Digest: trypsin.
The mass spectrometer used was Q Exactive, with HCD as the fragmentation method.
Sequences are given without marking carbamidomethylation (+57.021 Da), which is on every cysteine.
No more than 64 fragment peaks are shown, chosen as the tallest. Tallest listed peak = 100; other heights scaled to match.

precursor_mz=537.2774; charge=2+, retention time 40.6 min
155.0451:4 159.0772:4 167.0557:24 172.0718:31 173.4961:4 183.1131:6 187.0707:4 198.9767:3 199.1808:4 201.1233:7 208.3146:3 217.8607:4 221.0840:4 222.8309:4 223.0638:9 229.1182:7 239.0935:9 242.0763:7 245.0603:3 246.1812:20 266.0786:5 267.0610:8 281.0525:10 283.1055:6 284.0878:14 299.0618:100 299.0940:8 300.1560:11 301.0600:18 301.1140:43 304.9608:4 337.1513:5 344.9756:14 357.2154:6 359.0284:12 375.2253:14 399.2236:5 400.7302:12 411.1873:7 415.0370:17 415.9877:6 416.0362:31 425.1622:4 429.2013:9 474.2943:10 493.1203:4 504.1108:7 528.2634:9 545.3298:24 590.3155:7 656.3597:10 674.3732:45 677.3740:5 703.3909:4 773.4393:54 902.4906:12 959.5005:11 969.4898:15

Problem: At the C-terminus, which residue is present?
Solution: K (lysine).

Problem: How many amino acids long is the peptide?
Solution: Its length is 10 residues.

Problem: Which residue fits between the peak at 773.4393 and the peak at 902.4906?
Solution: Spacing 129.0513 -> glutamate (E), residue mass 129.0426.

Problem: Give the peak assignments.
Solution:
* 246.18 = y2 +VK
* 375.23 = y3 +E
* 474.29 = y4 +V
* 545.33 = y5 +A
* 674.37 = y6 +E
* 773.44 = y7 +V
* 902.49 = y8 +E
* 959.50 = y9 +G
* 172.07 = b2 +NG
* 301.11 = b3 +E
* 357.22 = y3-H2O
* 656.36 = y6-H2O
* 155.05 = b2-NH3
* 283.11 = b3-H2O
* 284.09 = b3-NH3
* 159.08 = int(GE-CO)
* 187.07 = int(GE)
* 201.12 = int(EV-CO)
* 229.12 = int(EV)
* 300.16 = int(VEA)
* 399.22 = int(VEAV)
* 429.20 = int(EVEA)

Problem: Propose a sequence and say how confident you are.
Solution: NGEVEAVEVK - very high